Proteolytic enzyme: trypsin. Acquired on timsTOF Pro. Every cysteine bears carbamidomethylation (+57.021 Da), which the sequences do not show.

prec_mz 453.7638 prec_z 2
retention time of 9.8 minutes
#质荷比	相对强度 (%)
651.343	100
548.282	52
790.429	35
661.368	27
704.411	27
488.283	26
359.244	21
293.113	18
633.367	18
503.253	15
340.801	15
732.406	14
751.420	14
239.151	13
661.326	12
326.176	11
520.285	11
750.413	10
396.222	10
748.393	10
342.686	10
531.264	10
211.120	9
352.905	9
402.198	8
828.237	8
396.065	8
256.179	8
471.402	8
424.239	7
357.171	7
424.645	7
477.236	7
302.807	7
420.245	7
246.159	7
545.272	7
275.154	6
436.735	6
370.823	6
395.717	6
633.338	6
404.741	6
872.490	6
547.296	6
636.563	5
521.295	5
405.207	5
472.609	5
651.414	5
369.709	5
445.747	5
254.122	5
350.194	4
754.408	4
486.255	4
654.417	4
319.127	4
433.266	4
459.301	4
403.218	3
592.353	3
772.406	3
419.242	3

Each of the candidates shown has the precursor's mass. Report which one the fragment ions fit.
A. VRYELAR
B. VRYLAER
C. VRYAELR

A; VRYELAR. Tally of matched b and y ions: 10 for A, 6 for B and 6 for C.

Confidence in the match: 0.99
Peak labels: {"y2": 246.159, "y3": 359.244, "y4": 488.283, "y5": 651.343, "y5++": 326.176, "b2": 256.179, "b3": 419.242, "b4": 548.282, "b5": 661.368, "b6": 732.406, "y5-H2O": 633.338, "y6-NH3": 790.429, "y6-NH3++": 395.717, "b2-NH3": 239.151, "b4-NH3": 531.264, "a6": 704.411, "internal-YE": 293.113, "internal-YELA": 477.236}